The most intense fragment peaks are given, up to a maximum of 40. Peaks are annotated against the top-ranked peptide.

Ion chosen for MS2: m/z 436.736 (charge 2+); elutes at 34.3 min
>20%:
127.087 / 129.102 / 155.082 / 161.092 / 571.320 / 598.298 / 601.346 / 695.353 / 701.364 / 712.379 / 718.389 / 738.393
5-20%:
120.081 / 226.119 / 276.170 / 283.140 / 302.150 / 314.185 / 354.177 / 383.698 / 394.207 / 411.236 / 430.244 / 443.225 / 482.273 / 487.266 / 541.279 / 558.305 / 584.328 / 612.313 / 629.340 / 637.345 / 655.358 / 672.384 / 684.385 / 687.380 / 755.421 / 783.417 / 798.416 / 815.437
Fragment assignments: 161.092 y2 +AA | 443.225 y5 +GPQ | 571.320 y6 +K | 718.389 y7 +F | 815.437 y8 +P | 155.082 b2 +GP | 302.150 b3 +F | 430.244 b4 +K | 487.266 b5 +G | 712.379 b7 +PQ | 783.417 b8 +A | 701.364 y7-17 | 798.416 y8-17 | 695.353 b7-17 | 383.698 b8-17^2 | 127.087 a2 | 684.385 a7 | 755.421 a8 | 226.119 internal-PQ | 276.170 internal-FK | 283.140 internal-GPQ | 354.177 internal-GPQA | 411.236 internal-KGPQ | 655.358 internal-PFKGPQ | 120.081 imm(F)
ID: GPFKGPQAA, 0.99
Monoisotopic mass: 871.4552 Da | Bond coverage: 7 of 8 | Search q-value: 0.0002 | From protein: Synaptopodin-2 (SYNPO2, Q9UMS6) | Protein's organism: Homo sapiens | Residues the ladder does not order: P6-Q7

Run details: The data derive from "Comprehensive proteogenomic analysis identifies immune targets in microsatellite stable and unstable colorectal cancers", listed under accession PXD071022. The sample was obtained from Homo sapiens. Recorded for this sample: material: primary tumor tissue (large intestine); clinical group: mucinous adenocarcinoma; extract: HLA class I peptides (W6/32 immunoprecipitation). Data were acquired on peptides that had not been treated with a protease. Measurements were performed with Orbitrap Ascend as the instrument.